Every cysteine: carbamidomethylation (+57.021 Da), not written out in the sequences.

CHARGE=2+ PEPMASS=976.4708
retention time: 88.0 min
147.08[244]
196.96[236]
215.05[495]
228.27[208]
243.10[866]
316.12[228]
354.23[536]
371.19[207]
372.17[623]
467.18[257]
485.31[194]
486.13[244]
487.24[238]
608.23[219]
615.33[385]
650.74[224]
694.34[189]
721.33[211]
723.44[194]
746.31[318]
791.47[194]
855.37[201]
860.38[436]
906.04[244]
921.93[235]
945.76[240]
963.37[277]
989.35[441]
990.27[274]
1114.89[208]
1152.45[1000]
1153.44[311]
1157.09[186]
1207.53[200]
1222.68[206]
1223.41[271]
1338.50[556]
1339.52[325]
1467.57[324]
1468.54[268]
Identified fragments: 147.08 [y1], 487.24 [y4], 615.33 [y6], 746.31 [y7], 860.38 [y8], 989.35 [y9], 1152.45 [y10], 1223.41 [y11], 1338.50 [y12], 1467.57 [y13], 855.37 [y15(2+)], 243.10 [b2], 372.17 [b3], 485.31 [b4], 963.37 [b8], 486.13 [y9-H2O(2+)], 354.23 [b3-H2O], 467.18 [b4-H2O], 215.05 [a2], 990.27 [y9 13C], 1153.44 [y10 13C], 1339.52 [y12 13C], 1468.54 [y13 13C]
Proposed peptide: EIELEDAYENMGAQLVK 0.99
Monoisotopic mass: 1950.9245 Da
Explained intensity: 71%
Source protein: Chaperonin GroEL (groEL, D6GT67)
Location: 58-74
Taxon: Filifactor alocis

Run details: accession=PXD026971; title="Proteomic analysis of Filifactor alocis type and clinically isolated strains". The sample originates from Filifactor alocis. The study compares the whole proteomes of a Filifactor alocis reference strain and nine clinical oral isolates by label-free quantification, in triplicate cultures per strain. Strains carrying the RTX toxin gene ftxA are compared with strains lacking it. The sample: material: cells; medium: fastidious anaerobe agar; time: 3 days; extract: tryptic digest (PreOmics iST). Digestion of the proteins employed trypsin. For these measurements the instrument was Orbitrap Fusion and fragmentation was done by HCD. Fragment masses are of low resolution, good to about 0.5 m/z.